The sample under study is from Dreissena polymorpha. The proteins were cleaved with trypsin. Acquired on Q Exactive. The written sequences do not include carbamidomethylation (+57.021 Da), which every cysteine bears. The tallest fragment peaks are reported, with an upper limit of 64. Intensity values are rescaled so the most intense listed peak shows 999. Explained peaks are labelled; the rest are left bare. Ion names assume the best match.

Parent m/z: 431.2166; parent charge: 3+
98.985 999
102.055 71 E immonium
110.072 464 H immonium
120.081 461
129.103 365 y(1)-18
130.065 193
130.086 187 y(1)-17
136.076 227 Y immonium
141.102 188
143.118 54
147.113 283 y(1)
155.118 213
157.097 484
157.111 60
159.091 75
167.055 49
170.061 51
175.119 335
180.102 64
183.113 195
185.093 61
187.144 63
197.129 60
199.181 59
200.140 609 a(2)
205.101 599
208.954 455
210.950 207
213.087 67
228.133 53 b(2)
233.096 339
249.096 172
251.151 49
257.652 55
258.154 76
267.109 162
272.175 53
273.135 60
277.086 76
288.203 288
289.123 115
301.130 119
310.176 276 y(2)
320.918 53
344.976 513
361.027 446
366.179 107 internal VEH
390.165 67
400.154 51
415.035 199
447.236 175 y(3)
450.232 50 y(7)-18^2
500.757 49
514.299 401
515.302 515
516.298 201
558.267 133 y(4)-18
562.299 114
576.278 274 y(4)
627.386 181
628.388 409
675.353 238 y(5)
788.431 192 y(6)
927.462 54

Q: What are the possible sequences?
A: NIM(+15.99)ELVEHYK
Probability: 0.99

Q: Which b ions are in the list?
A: b2.